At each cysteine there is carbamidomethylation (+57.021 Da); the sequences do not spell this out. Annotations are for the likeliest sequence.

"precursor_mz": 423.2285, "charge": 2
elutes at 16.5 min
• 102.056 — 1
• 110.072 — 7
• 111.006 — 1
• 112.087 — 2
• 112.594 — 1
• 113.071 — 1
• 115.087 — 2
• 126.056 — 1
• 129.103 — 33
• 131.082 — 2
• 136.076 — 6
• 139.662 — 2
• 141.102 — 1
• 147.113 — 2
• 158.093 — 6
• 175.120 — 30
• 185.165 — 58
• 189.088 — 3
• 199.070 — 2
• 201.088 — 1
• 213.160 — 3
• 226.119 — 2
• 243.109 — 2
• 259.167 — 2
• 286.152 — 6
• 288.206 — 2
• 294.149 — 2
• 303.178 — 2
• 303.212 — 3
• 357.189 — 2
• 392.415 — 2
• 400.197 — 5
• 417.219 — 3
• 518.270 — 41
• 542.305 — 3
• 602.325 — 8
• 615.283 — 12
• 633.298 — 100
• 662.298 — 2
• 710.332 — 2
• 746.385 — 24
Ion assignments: 175.120 (y1+ +R); 303.178 (y2+ +Q); 417.219 (y3+ +N); 518.270 (y4+ +T); 633.298 (y5+ +D); 746.385 (y6+ +I); 213.160 (b2+ +VI); 158.093 (y1-NH3+); 286.152 (y2-NH3+); 400.197 (y3-NH3+); 615.283 (y5-H2O+); 185.165 (a2+); 243.109 (internal NQ); 112.087 (imm(R-NH3))
Top hit: VIDTNQR
How sure: almost certain
Alternatives: none found
Mods: none
Calculated monoisotopic mass: 844.4403 Da
Mass error: +2.6 ppm
Share of listed intensity explained: 75%
Cleavages seen: 6 of 6
Order not shown by the fragments: none

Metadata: The proteins were cleaved with trypsin. The measurements were made on Q Exactive.